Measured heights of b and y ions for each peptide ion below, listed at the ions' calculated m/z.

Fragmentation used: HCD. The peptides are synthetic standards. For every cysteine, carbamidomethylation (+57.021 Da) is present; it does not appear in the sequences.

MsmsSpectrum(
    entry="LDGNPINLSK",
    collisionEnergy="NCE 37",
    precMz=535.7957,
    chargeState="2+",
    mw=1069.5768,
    m_z=np.array([147.113, 229.118, 234.145, 286.140, 336.208, 347.229, 400.183, 461.272, 497.235, 574.356, 671.409, 724.362, 785.452, 842.473, 957.500]),
    I=np.array([15, 86, 43, 27, 35, 25, 8, 66, 4, 14, 100, 4, 5, 22, 18]),
    label=["y(1)+", "b(2)+", "y(2)+", "b(3)+", "y(6)++", "y(3)+", "b(4)+", "y(4)+", "b(5)+", "y(5)+", "y(6)+", "b(7)+", "y(7)+", "y(8)+", "y(9)+"]
)

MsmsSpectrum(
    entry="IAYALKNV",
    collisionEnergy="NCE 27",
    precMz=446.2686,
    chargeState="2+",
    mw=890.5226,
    m_z=np.array([118.086, 185.128, 232.129, 348.192, 354.208, 360.224, 389.727, 419.229, 473.308, 532.313, 544.345, 660.408, 707.409, 774.451, 778.446]),
    I=np.array([9, 88, 10, 26, 26, 49, 2, 19, 45, 3, 46, 1, 100, 7, 55]),
    label=["y(1)+", "b(2)+", "y(2)+", "b(3)+", "y(6)++", "y(3)+", "y(7)++", "b(4)+", "y(4)+", "b(5)+", "y(5)+", "b(6)+", "y(6)+", "b(7)+", "y(7)+"]
)

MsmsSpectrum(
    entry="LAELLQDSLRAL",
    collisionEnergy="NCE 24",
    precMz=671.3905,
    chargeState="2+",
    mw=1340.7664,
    m_z=np.array([132.102, 185.128, 203.139, 314.171, 359.240, 401.725, 427.255, 458.267, 472.324, 514.809, 540.339, 559.356, 570.325, 579.330, 605.843, 614.848, 668.398, 674.383, 783.425, 802.442, 870.457, 915.526, 983.541, 1028.610, 1139.642, 1157.652, 1210.679, 1228.690]),
    I=np.array([2, 41, 13, 71, 27, 3, 66, 5, 10, 5, 43, 23, 77, 26, 50, 6, 16, 55, 8, 100, 4, 66, 4, 27, 10, 18, 3, 5]),
    label=["y(1)+", "b(2)+", "y(2)+", "b(3)+", "y(3)+", "y(7)++", "b(4)+", "y(8)++", "y(4)+", "y(9)++", "b(5)+", "y(5)+", "b(10)++", "y(10)++", "b(11)++", "y(11)++", "b(6)+", "y(6)+", "b(7)+", "y(7)+", "b(8)+", "y(8)+", "b(9)+", "y(9)+", "b(10)+", "y(10)+", "b(11)+", "y(11)+"]
)

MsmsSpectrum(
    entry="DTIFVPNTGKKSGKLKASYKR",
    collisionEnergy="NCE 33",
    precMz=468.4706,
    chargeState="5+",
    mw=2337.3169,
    m_z=np.array([175.119, 217.082, 303.214, 330.166, 376.724, 433.266, 466.277, 484.300, 517.982, 553.309, 555.997, 569.341, 572.333, 588.348, 621.371, 624.346, 633.388, 725.946, 752.441, 776.470, 833.492, 865.525, 882.018, 1137.674]),
    I=np.array([22, 11, 2, 2, 4, 3, 3, 4, 8, 9, 12, 7, 3, 100, 13, 19, 6, 7, 7, 13, 11, 4, 7, 2]),
    label=["y(1)+", "b(2)+", "y(2)+", "b(3)+", "y(6)++", "y(7)++", "y(3)+", "y(13)+++", "y(14)+++", "y(4)+", "y(15)+++", "y(10)++", "b(16)+++", "y(16)+++", "y(17)+++", "y(5)+", "y(11)++", "y(13)++", "y(6)+", "y(14)++", "y(15)++", "y(7)+", "y(16)++", "y(10)+"]
)

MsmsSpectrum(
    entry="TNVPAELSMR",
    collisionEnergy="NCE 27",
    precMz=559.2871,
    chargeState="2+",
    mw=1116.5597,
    m_z=np.array([175.119, 216.098, 306.159, 315.166, 393.191, 402.208, 412.219, 451.742, 506.276, 635.318, 706.355, 803.408, 902.476]),
    I=np.array([1, 72, 1, 17, 2, 22, 1, 7, 4, 3, 7, 100, 9]),
    label=["y(1)+", "b(2)+", "y(2)+", "b(3)+", "y(3)+", "y(7)++", "b(4)+", "y(8)++", "y(4)+", "y(5)+", "y(6)+", "y(7)+", "y(8)+"]
)

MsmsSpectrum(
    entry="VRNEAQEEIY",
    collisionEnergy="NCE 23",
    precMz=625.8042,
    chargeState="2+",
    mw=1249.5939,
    m_z=np.array([182.081, 256.177, 285.653, 295.165, 349.683, 370.220, 414.204, 424.208, 478.725, 499.262, 535.267, 553.250, 570.299, 681.309, 698.358, 752.346, 827.401, 956.443, 995.432, 1069.527]),
    I=np.array([33, 1, 1, 24, 3, 1, 13, 2, 93, 3, 31, 2, 8, 1, 17, 1, 15, 100, 1, 31]),
    label=["y(1)+", "b(2)+", "b(5)++", "y(2)+", "b(6)++", "b(3)+", "b(7)++", "y(3)+", "b(8)++", "b(4)+", "b(9)++", "y(4)+", "b(5)+", "y(5)+", "b(6)+", "y(6)+", "b(7)+", "b(8)+", "y(8)+", "b(9)+"]
)

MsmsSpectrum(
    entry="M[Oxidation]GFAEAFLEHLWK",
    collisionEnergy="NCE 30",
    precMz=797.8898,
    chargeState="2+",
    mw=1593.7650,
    m_z=np.array([147.113, 205.064, 333.192, 352.133, 423.170, 446.276, 552.212, 583.335, 622.327, 623.249, 695.861, 712.378, 770.318, 825.462, 972.530, 1043.567, 1149.503, 1172.610, 1243.647, 1390.715, 1447.737]),
    I=np.array([15, 45, 33, 100, 15, 13, 9, 27, 3, 2, 7, 26, 5, 24, 44, 55, 3, 37, 52, 7, 3]),
    label=["y(1)+", "b(2)+", "y(2)+", "b(3)+", "b(4)+", "y(3)+", "b(5)+", "y(4)+", "y(10)++", "b(6)+", "y(11)++", "y(5)+", "b(7)+", "y(6)+", "y(7)+", "y(8)+", "b(10)+", "y(9)+", "y(10)+", "y(11)+", "y(12)+"]
)

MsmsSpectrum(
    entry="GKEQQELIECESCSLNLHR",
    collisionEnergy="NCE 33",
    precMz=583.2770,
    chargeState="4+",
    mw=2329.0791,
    m_z=np.array([175.119, 186.124, 312.178, 315.166, 350.667, 370.214, 425.262, 443.225, 450.229, 493.745, 539.305, 558.267, 571.283, 638.282, 652.389, 700.326, 702.803, 739.421, 759.345, 813.410, 815.887, 899.452, 926.494, 986.484, 1055.537, 1115.526, 1275.557]),
    I=np.array([82, 34, 73, 15, 21, 11, 34, 11, 14, 62, 85, 39, 30, 98, 31, 83, 100, 85, 66, 95, 16, 61, 26, 100, 10, 45, 23]),
    label=["y(1)+", "b(2)+", "y(2)+", "b(3)+", "b(6)++", "y(6)++", "y(3)+", "b(4)+", "y(7)++", "y(8)++", "y(4)+", "y(9)++", "b(5)+", "y(10)++", "y(5)+", "b(6)+", "y(11)++", "y(6)+", "y(12)++", "b(7)+", "y(13)++", "y(7)+", "b(8)+", "y(8)+", "b(9)+", "y(9)+", "y(10)+"]
)